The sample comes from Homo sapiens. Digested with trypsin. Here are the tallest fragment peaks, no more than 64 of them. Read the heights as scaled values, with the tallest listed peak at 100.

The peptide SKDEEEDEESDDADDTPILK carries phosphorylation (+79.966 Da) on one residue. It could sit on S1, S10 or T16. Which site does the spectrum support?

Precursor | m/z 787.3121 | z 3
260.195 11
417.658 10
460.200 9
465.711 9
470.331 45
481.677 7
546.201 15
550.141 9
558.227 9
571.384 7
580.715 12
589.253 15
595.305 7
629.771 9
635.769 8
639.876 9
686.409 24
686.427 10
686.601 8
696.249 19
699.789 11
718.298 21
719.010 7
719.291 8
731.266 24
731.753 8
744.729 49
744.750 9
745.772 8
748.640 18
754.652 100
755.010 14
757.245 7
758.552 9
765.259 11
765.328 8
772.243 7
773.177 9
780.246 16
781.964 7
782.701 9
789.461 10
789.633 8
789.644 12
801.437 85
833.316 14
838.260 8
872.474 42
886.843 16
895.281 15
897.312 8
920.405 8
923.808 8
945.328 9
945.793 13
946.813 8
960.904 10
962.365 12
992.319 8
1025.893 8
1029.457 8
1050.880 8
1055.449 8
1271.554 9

The location is S10: SKDEEEDEES(+79.97)DDADDTPILK. ion(s): b12++ at 744.729, y7 at 801.437 and y8 at 872.474 | fits: S10 | does not fit: T16. What is seen for b9++ at 546.201, b5 at 589.253 and b6 at 718.298 fits S10 and does not fit S1.

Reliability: high
Annotation:
ion	m/z
y2	260.195
b4	460.200
y4	470.331
b8++	481.677
b9++	546.201
y5	571.384
b10-H3PO4++	580.715
b5	589.253
y6	686.409
y12++	699.789
b6	718.298
b13-H3PO4++	731.266
b12++	744.729
p-H3PO4+++	754.652
b13++	780.246
y7	801.437
b7	833.316
y8	872.474
b15++	895.281
b8-NH3	945.328
b16++	945.793
b8	962.365
b18++	1050.880